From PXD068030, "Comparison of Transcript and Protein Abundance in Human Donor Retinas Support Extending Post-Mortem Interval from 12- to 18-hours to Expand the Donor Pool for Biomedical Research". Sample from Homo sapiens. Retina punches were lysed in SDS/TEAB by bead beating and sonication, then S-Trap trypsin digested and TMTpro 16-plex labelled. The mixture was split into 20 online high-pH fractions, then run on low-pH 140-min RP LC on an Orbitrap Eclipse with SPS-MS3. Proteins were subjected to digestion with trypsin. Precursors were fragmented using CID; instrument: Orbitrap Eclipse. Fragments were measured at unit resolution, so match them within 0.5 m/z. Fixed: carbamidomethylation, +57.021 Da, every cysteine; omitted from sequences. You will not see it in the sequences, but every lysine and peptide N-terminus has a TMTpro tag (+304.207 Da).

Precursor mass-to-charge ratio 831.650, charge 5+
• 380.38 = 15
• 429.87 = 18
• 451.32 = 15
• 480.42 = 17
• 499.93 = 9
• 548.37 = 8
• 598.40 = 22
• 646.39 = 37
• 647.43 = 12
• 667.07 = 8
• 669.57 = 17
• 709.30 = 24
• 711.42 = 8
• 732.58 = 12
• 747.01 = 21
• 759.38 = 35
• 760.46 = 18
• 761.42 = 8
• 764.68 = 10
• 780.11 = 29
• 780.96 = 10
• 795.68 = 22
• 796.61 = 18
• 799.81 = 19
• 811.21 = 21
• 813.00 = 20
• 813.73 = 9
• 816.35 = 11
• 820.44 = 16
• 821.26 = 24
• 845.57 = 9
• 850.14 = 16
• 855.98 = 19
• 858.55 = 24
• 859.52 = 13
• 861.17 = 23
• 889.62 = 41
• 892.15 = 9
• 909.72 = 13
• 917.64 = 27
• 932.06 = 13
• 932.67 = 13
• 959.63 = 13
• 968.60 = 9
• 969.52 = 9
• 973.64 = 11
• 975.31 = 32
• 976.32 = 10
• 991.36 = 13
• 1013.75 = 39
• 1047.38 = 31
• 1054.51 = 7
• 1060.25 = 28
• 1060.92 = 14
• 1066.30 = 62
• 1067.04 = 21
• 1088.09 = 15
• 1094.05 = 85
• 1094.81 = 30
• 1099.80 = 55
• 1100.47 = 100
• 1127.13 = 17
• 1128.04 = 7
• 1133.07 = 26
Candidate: AVGNIVTGTDEQTQVVLNCDALSHFPALLTHPK
Reliability: fairly high, 90%
Modifications: only the fixed ones; Formula: C171[13C]14H299N45[15N]4O56S; Matched intensity: 27%; Source protein: Importin subunit alpha-3 (KPNA4, O00629); Position in protein: 307-339; Precursor neutral mass: 4153.214 Da
Annotated peaks:
• 380.38 = 15 unknown
• 429.87 = 18 unknown
• 451.32 = 15 y1
• 480.42 = 17 unknown
• 499.93 = 9 unknown
• 548.37 = 8 y2
• 598.40 = 22 unknown
• 646.39 = 37 b4
• 647.43 = 12 b4 iso1
• 667.07 = 8 unknown
• 669.57 = 17 unknown
• 709.30 = 24 unknown
• 711.42 = 8 unknown
• 732.58 = 12 unknown
• 747.01 = 21 unknown
• 759.38 = 35 b5
• 760.46 = 18 b5 iso1
• 761.42 = 8 unknown
• 764.68 = 10 unknown
• 780.11 = 29 unknown
• 780.96 = 10 unknown
• 795.68 = 22 unknown
• 796.61 = 18 unknown
• 799.81 = 19 unknown
• 811.21 = 21 unknown
• 813.00 = 20 unknown
• 813.73 = 9 unknown
• 816.35 = 11 unknown
• 820.44 = 16 unknown
• 821.26 = 24 unknown
• 845.57 = 9 unknown
• 850.14 = 16 unknown
• 855.98 = 19 unknown
• 858.55 = 24 b6
• 859.52 = 13 b6 iso1
• 861.17 = 23 unknown
• 889.62 = 41 y21+++
• 892.15 = 9 unknown
• 909.72 = 13 unknown
• 917.64 = 27 unknown
• 932.06 = 13 unknown
• 932.67 = 13 unknown
• 959.63 = 13 b7
• 968.60 = 9 unknown
• 969.52 = 9 unknown
• 973.64 = 11 unknown
• 975.31 = 32 y23+++
• 976.32 = 10 unknown
• 991.36 = 13 unknown
• 1013.75 = 39 unknown
• 1047.38 = 31 unknown
• 1054.51 = 7 unknown
• 1060.25 = 28 unknown
• 1060.92 = 14 unknown
• 1066.30 = 62 y26+++
• 1067.04 = 21 unknown
• 1088.09 = 15 unknown
• 1094.05 = 85 unknown
• 1094.81 = 30 unknown
• 1099.80 = 55 y27+++
• 1100.47 = 100 unknown
• 1127.13 = 17 unknown
• 1128.04 = 7 unknown
• 1133.07 = 26 unknown